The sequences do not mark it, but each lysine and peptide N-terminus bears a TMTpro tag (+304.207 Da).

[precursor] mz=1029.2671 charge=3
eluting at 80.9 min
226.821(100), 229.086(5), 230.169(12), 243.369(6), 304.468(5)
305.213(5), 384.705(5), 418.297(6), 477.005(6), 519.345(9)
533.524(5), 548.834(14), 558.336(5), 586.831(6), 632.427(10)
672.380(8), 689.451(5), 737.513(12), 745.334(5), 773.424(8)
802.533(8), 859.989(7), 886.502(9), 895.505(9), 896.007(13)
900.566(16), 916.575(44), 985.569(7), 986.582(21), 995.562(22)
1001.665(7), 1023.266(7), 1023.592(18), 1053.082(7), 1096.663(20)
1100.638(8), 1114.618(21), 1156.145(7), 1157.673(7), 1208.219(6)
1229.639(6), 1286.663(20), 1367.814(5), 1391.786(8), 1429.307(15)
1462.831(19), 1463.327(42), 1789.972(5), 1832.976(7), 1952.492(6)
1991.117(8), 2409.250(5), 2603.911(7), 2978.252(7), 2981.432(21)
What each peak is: 558.336 = y6, 672.380 = y7, 773.424 = y8, 886.502 = y9, 985.569 = y10, 1114.618 = y11, 1229.639 = y12, 1286.663 = y13, 859.989 = y14 2+, 895.505 = y15 2+, 995.562 = y17 2+, 1053.082 = y18 2+, 737.513 = b1, 1096.663 = b4, 548.834 = b4 2+, 1367.814 = b7, 900.566 = b8 2+, 986.582 = b10 2+, 1100.638 = b12 2+, 1023.266 = precursor-H2O 3+, 1023.592 = precursor-NH3 3+, 305.213 = cleaved tag, 896.007 = y15 2+ iso1
Putative peptide: KLMDSIAKGDEVLTNGGLVGR
Confidence in the match: 99%
Also possible: nothing close
Elemental formula: C116[13C]21H236N30[15N]6O40S | Monoisotopic mass: 3084.7787 Da | Precursor neutral mass: 3084.779 Da

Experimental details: The proteins had been digested by trypsin. Measured on Orbitrap Fusion Lumos.